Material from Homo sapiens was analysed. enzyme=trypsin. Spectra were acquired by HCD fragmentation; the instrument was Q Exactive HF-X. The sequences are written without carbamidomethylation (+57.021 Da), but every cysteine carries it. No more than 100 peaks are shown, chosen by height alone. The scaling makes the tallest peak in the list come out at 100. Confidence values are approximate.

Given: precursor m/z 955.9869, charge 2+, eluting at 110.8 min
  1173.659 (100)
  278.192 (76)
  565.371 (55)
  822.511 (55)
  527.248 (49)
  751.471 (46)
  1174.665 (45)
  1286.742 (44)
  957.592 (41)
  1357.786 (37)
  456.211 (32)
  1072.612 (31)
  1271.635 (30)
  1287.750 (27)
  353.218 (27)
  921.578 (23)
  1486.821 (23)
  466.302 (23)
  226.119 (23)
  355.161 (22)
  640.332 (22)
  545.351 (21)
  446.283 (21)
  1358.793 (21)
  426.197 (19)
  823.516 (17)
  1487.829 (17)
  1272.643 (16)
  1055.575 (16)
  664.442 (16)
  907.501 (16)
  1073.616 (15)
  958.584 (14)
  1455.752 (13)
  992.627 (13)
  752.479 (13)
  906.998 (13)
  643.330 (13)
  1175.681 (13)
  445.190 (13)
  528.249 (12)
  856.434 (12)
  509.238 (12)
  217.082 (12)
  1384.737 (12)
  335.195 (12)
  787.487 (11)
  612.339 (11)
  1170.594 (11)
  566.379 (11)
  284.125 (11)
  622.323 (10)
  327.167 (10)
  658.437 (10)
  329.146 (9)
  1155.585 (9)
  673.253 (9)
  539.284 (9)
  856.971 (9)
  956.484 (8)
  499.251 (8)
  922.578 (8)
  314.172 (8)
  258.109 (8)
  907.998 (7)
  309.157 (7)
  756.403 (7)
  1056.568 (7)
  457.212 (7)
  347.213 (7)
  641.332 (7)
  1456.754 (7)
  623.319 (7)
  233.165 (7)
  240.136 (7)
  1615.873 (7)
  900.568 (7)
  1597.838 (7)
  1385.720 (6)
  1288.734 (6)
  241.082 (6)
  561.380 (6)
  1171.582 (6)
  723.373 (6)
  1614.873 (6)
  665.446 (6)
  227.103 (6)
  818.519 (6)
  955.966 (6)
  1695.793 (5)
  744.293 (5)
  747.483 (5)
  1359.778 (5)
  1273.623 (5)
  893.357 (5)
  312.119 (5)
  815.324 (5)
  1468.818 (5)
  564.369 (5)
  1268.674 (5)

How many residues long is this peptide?
17 residues long.

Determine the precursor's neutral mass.
By the relation M = (m/z − 1.00728) × 2, M is 1909.959 Da.

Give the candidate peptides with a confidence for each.
TPQEAITDGLEIVVS[Phospho]PR[Label:13C(6)] (confident, 99%)

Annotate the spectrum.
y11-H3PO4 1173.659 | y2 278.192 | b5 527.248 | y11-H3PO4 M+1 1174.665 | y12-H3PO4 1286.742 | y9-H3PO4 957.592 | y13-H3PO4 1357.786 | b4 456.211 | y10-H3PO4 1072.612 | y11 1271.635 | y12-H3PO4 M+1 1287.750 | y14-H3PO4 1486.821 | PQ internal 226.119 | PQE internal 355.161 | b6 640.332 | y5-H3PO4 545.351 | y4-H3PO4 446.283 | y13-H3PO4 M+1 1358.793 | PQEA internal 426.197 | y14-H3PO4 M+1 1487.829 | y11 M+1 1272.643 | y9 1055.575 | precursor-H3PO4++ M+1 907.501 | y10-H3PO4 M+1 1073.616 | y13 1455.752 | precursor-H3PO4++ 906.998 | y5 643.330 | y3 445.190 | b5 M+1 528.249 | b5-H2O 509.238 | TD internal 217.082 | y12 1384.737 | y7-H3PO4 787.487 | a6 612.339 | y10 1170.594 | b6-H2O 622.323 | b3 327.167 | y6-H3PO4 658.437 | QEA internal 329.146 | PQEAI internal 539.284 | a5 499.251 | EAI internal 314.172 | QE internal 258.109 | precursor-H3PO4++ M+2 907.998 | b3-H2O 309.157 | y6 756.403 | b4 M+1 457.212 | y3-H3PO4 347.213 | b6 M+1 641.332 | y13 M+1 1456.754 | y15-H3PO4 M+1 1615.873 | y8-H3PO4 900.568 | b7-H2O 723.373 | y15-H3PO4 1614.873